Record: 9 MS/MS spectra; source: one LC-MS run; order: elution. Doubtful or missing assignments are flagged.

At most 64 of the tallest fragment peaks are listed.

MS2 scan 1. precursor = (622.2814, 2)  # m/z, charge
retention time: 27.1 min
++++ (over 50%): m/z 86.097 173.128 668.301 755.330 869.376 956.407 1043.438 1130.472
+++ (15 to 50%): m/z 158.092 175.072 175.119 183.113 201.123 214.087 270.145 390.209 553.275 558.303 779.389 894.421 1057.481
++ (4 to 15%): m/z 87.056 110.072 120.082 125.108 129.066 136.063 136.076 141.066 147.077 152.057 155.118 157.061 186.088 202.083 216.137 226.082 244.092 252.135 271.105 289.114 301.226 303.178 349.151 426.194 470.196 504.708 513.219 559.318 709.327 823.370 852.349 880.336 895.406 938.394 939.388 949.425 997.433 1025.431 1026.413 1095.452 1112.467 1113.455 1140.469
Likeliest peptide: LSSSNSS(+27.99)YSQR (90%)
Mass error: +0.5 ppm
Fragment ions: 175.119 = y1+; 303.178 = y2+; 390.209 = y3+; 553.275 = y4+; 668.301 = y5+; 755.330 = y6+; 869.376 = y7+; 956.407 = y8+; 1043.438 = y9+; 1130.472 = y10+; 201.123 = b2+; 158.092 = y1-NH3+; 852.349 = y7-NH3+; 938.394 = y8-H2O+; 939.388 = y8-NH3+; 470.196 = y8-NH3++; 1025.431 = y9-H2O+; 1026.413 = y9-NH3+; 513.219 = y9-H2O++; 1112.467 = y10-H2O+; 183.113 = b2-H2O+; 270.145 = b3-H2O+; 173.128 = a2+; 147.077 = SS-CO internal; 157.061 = SS-H2O internal; 175.072 = SS internal; 202.083 = SN internal; 271.105 = SSN-H2O internal; 289.114 = SSN internal; 86.097 = immonium L/I; 87.056 = immonium N; 136.076 = immonium Y

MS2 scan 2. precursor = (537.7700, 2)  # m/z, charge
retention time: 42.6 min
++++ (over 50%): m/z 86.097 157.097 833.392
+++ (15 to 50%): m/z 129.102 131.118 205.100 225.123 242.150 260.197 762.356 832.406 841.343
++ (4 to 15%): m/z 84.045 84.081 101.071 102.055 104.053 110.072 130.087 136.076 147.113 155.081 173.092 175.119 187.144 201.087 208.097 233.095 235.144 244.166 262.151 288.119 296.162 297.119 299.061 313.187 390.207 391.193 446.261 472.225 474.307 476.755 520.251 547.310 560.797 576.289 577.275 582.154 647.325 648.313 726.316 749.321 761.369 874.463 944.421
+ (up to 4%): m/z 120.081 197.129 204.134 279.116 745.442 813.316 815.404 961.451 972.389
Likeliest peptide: LQAN(+0.98)AWQSR (70%) or LQANAWQ(+0.98)SR (25%)
Same sequence; the site is what is uncertain.
Fragment ions, taking the likeliest candidate: 175.119 = y1+; 262.151 = y2+; 390.207 = y3+; 576.289 = y4+; 647.325 = y5+; 762.356 = y6+; 833.392 = y7+; 961.451 = y8+; 242.150 = b2+; 313.187 = b3+; 944.421 = y8-NH3+; 472.225 = y8-H2O++; 225.123 = b2-NH3+; 296.162 = b3-NH3+; 84.045 = immonium Q-NH3; 86.097 = immonium L/I; 101.071 = immonium Q

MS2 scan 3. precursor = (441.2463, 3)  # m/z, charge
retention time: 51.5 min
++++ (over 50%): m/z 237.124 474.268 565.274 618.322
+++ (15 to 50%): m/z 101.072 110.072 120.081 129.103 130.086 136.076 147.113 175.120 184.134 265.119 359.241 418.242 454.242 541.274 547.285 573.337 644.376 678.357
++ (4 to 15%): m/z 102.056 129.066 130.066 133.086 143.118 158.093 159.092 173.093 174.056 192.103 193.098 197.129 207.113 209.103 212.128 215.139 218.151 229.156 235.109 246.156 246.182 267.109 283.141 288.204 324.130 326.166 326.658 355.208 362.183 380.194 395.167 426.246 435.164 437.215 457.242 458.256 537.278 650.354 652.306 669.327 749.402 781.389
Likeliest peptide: HEIGQIAVN(+0.98)ALR (99%)
Mass error: +1.6 ppm
Fragment ions: 175.120 = y1+; 288.204 = y2+; 359.241 = y3+; 474.268 = y4+; 573.337 = y5+; 644.376 = y6+; 267.109 = b2+; 380.194 = b3+; 437.215 = b4+; 565.274 = b5+; 283.141 = b5++; 678.357 = b6+; 749.402 = b7+; 158.093 = y1-NH3+; 457.242 = y4-NH3+; 362.183 = b3-H2O+; 537.278 = a5+; 101.072 = immonium Q; 102.056 = immonium E; 110.072 = immonium H

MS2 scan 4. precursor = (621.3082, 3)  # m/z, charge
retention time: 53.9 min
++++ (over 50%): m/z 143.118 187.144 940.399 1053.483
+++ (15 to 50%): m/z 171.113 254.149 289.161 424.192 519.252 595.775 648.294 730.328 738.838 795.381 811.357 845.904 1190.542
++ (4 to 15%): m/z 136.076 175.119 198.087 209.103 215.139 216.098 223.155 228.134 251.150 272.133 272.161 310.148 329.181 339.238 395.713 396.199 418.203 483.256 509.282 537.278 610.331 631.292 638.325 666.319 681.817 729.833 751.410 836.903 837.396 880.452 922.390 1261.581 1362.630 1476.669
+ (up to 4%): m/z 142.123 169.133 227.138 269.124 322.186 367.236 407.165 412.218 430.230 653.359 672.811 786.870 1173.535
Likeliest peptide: GITINTAHIEYETENR isolated at M+1 (99%)
Fragment ions: 175.119 = y1+; 289.161 = y2+; 418.203 = y3+; 519.252 = y4+; 648.294 = y5+; 811.357 = y6+; 940.399 = y7+; 1053.483 = y8+; 1190.542 = y9+; 595.775 = y9++; 1261.581 = y10+; 631.292 = y10++; 1362.630 = y11+; 681.817 = y11++; 1476.669 = y12+; 738.838 = y12++; 795.381 = y13++; 845.904 = y14++; 171.113 = b2+; 272.161 = b3+; 272.133 = y2-NH3+; 922.390 = y7-H2O+; 672.811 = y11-H2O++; 729.833 = y12-H2O++; 730.328 = y12-NH3++; 836.903 = y14-H2O++; 837.396 = y14-NH3++; 254.149 = b3-H2O+; 367.236 = b4-H2O+; 653.359 = b7-H2O+; 395.713 = b8-H2O++; 143.118 = a2+; 187.144 = IT-CO internal; 198.087 = NT-H2O internal; 209.103 = AH internal; 215.139 = IT internal; 216.098 = NT internal; 223.155 = HI-CO internal; 228.134 = IN internal; 251.150 = HI internal; 310.148 = TAH internal; 322.186 = AHI internal; 329.181 = TIN internal; 424.192 = NTAH internal; 430.230 = TINT internal; 136.076 = immonium Y

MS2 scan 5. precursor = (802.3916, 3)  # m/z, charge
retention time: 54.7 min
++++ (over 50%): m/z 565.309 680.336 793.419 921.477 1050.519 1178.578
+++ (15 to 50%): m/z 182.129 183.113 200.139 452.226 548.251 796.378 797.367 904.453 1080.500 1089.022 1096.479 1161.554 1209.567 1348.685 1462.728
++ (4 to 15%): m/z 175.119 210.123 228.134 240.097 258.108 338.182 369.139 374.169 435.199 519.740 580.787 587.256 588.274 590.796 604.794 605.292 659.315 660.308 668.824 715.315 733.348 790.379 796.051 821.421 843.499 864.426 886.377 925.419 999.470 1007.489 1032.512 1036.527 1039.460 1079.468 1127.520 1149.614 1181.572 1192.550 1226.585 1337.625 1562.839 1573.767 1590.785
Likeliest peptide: QVYSQAHQNGLQEQIDINYR isolated at M+1 (99%)
Fragment ions: 175.119 = y1+; 338.182 = y2+; 452.226 = y3+; 565.309 = y4+; 680.336 = y5+; 793.419 = y6+; 921.477 = y7+; 1050.519 = y8+; 1178.578 = y9+; 1348.685 = y11+; 1462.728 = y12+; 1590.785 = y13+; 864.426 = y14++; 1007.489 = y17++; 1089.022 = y18++; 228.134 = b2+; 1226.585 = b11+; 435.199 = y3-NH3+; 904.453 = y7-NH3+; 1032.512 = y8-H2O+; 1161.554 = y9-NH3+; 580.787 = y9-H2O++; 1573.767 = y13-NH3+; 1080.500 = y18-NH3++; 210.123 = b2-H2O+; 374.169 = b3-NH3+; 588.274 = b5-H2O+; 659.315 = b6-H2O+; 925.419 = b8-NH3+; 1039.460 = b9-NH3+; 519.740 = b9-H2O++; 1096.479 = b10-NH3+; 548.251 = b10-H2O++; 1209.567 = b11-NH3+; 604.794 = b11-H2O++; 1337.625 = b12-NH3+; 668.824 = b12-H2O++; 733.348 = b13-H2O++; 200.139 = a2+; 796.051 = parent-H2O+++; 796.378 = parent-NH3+++; 240.097 = QE-H2O internal; 258.108 = QE internal; 605.292 = b11-H2O++ isotope

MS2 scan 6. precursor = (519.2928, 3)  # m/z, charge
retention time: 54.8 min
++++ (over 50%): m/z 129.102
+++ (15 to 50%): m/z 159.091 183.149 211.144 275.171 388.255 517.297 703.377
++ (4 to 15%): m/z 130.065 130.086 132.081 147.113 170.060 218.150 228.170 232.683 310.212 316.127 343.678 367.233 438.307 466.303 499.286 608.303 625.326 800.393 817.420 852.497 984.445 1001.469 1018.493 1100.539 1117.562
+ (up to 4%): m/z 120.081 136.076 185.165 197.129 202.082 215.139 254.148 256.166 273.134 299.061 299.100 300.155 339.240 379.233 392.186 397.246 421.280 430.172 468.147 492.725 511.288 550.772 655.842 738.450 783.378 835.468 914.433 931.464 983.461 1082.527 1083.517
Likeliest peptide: VKPIVSNNWEIGAK isolated at M+1 (99%)
Fragment ions: 147.113 = y1+; 218.150 = y2+; 275.171 = y3+; 388.255 = y4+; 517.297 = y5+; 703.377 = y6+; 817.420 = y7+; 931.464 = y8+; 1018.493 = y9+; 1117.562 = y10+; 228.170 = b2+; 438.307 = b4+; 738.450 = b7+; 852.497 = b8+; 129.102 = y1-H2O+; 130.086 = y1-NH3+; 499.286 = y5-H2O+; 343.678 = y6-NH3++; 800.393 = y7-NH3+; 914.433 = y8-NH3+; 1001.469 = y9-NH3+; 1100.539 = y10-NH3+; 550.772 = y10-NH3++; 655.842 = y12-NH3++; 211.144 = b2-NH3+; 421.280 = b4-NH3+; 835.468 = b8-NH3+; 202.082 = SN internal; 300.155 = EIG internal; 310.212 = PIV internal; 316.127 = WE internal; 339.240 = KPI internal; 397.246 = PIVS internal; 430.172 = NWE internal; 511.288 = PIVSN internal; 625.326 = PIVSNN internal; 159.091 = immonium W

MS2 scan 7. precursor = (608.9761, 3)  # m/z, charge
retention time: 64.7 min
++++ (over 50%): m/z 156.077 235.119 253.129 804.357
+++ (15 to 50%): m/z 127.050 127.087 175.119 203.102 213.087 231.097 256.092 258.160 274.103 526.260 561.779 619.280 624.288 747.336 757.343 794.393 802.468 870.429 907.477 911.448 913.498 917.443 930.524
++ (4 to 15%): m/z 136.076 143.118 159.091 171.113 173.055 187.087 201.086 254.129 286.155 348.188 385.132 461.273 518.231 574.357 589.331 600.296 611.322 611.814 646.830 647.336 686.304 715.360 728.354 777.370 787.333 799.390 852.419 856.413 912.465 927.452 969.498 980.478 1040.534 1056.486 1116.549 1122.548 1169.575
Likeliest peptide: HSVWNLGIIGQTNNDR isolated at M+1 (99%)
Fragment ions: 175.119 = y1+; 518.231 = y4+; 619.280 = y5+; 747.336 = y6+; 804.357 = y7+; 917.443 = y8+; 624.288 = b5+; 794.393 = b7+; 907.477 = b8+; 787.333 = y7-NH3+; 777.370 = b7-NH3+; 912.465 = parent++; 159.091 = immonium W

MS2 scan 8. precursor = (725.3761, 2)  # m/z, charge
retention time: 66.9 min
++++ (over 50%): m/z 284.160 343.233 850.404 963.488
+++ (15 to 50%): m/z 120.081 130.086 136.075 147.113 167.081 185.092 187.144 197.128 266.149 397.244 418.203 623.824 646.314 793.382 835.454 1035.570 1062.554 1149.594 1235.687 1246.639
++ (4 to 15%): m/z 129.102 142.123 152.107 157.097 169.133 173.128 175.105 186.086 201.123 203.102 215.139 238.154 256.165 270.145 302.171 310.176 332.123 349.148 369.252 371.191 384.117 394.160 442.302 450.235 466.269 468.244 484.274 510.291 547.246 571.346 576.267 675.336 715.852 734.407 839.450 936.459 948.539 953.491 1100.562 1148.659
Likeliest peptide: TTPSVIGFVEGGER isolated at M+1 (99%)
Fragment ions: 418.203 = y4+; 547.246 = y5+; 646.314 = y6+; 793.382 = y7+; 850.404 = y8+; 963.488 = y9+; 1062.554 = y10+; 1149.594 = y11+; 1246.639 = y12+; 623.824 = y12++; 203.102 = b2+; 185.092 = b2-H2O+; 468.244 = b5-H2O+; 175.105 = a2+; 266.149 = PSV-H2O internal; 284.160 = PSV internal; 397.244 = PSVI internal; 120.081 = immonium F

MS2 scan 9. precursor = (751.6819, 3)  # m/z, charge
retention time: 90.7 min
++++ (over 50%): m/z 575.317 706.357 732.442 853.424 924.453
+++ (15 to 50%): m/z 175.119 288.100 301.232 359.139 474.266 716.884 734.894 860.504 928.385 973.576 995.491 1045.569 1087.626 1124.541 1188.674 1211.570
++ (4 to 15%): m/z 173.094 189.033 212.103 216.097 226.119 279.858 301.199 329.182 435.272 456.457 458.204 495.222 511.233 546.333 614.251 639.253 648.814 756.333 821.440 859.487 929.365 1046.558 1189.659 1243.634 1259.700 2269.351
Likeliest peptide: GDPNSWEAALSEAAFMTGLER isolated at M+1 (99%)
Fragment ions: 175.119 = y1+; 474.266 = y4+; 575.317 = y5+; 706.357 = y6+; 853.424 = y7+; 924.453 = y8+; 995.491 = y9+; 1124.541 = y10+; 1211.570 = y11+; 928.385 = b9+; 639.253 = b6-H2O+; 212.103 = PN internal; 458.204 = WEAA internal

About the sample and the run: Sample source (organism): Segatella baroniae B14. The sample: strain: B14; material: cells; medium: M2-B. Digest: trypsin. The peptide ions were fragmented by HCD; the mass spectrometer was Q Exactive HF.